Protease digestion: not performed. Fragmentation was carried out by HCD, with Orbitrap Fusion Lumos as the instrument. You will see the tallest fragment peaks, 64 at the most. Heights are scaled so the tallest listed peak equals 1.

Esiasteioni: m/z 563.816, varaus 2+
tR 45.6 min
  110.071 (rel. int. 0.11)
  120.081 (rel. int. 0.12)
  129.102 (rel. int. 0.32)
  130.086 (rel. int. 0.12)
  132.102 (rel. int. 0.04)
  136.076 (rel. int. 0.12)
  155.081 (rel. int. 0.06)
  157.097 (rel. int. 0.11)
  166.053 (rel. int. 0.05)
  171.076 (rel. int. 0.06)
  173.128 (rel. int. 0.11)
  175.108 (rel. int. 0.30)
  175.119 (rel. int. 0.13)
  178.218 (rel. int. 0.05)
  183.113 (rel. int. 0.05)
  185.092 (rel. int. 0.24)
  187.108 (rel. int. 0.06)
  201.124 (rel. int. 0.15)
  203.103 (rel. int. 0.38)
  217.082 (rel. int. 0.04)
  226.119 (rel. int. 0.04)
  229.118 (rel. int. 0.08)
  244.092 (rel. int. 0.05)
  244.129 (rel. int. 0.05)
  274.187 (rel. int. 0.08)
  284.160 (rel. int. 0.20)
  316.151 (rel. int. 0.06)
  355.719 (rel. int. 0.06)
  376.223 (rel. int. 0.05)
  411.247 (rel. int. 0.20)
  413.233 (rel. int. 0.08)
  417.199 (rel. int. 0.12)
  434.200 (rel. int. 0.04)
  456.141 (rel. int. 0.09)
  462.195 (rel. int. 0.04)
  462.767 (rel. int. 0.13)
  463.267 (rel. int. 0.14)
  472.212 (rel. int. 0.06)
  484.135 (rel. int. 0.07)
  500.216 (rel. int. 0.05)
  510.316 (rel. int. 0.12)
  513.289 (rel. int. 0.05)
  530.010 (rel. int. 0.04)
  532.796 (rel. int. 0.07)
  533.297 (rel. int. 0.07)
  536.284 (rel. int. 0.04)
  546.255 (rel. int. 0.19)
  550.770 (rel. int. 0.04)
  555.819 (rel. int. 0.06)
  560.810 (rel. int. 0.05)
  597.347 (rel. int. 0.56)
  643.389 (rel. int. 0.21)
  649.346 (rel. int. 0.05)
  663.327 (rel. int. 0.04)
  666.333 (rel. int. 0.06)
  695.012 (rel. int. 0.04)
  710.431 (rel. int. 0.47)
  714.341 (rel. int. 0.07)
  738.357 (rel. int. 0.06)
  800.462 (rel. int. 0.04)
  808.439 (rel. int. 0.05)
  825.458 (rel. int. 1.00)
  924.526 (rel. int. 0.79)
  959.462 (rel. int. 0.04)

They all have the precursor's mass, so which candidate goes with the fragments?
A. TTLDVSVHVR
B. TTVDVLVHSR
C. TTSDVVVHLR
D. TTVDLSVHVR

D, peptide TTVDLSVHVR. b and y ions matched: 9 for A, 10 for B, 5 for C and 14 for D.

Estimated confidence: near certain, 99%
Assignments: 110.07 [immonium H], 173.13 [int. TV-CO], 175.11 [a2], 175.12 [y1], 183.11 [int. TV-H2O], 185.09 [b2-H2O], 187.11 [int. SV], 201.12 [int. TV], 203.10 [b2], 229.12 [int. DL], 274.19 [y2], 284.16 [b3-H2O], 316.15 [int. TVD], 355.72 [y6++], 411.25 [y3], 413.23 [y7++], 417.20 [b4], 462.77 [y8++], 463.27 [y8++ 13C], 510.32 [y4], 513.29 [y9++], 597.35 [y5], 710.43 [y6], 808.44 [y7-NH3], 825.46 [y7], 924.53 [y8]